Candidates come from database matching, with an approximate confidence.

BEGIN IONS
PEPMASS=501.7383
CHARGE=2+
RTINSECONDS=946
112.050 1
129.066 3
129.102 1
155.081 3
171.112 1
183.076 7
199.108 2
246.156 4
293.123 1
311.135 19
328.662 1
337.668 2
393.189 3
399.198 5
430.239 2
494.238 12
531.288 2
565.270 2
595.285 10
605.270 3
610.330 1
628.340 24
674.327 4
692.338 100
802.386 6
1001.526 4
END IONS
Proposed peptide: [-17.0265]-QAQPTTM[+15.9949]AR (99%)
Modified residues: cyclisation to pyroglutamate on the N-terminus and oxidation on M7 | Chemical formula: C40H67N13O15S | Precursor mass error: +2.0 ppm | Cleavages seen: 6 of 8 | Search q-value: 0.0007 | Protein: Kappa-casein (CSN3, P02668) | Taxon: Bos taurus
Fragment ions: 246.156: y2; 393.189: y3; 494.238: y4; 595.285: y5; 692.338: y6; 183.076: b2; 311.135: b3; 430.239: y4-CH4SO; 531.288: y5-CH4SO; 628.340: y6-CH4SO; 674.327: y6-H2O; 337.668: y6-H2O++; 802.386: y7-H2O; 293.123: b3-H2O; 155.081: a2; 171.112: int PT-CO; 199.108: int PT

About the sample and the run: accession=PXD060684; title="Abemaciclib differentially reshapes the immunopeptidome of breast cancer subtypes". The sample was sourced from Homo sapiens. Conditions of this sample: strain: CAMA-1; material: cell line; health: breast adenocarcinoma (HR+); treatment: abemaciclib. Enzyme: none (no digestion step). The instrument used was LTQ FT.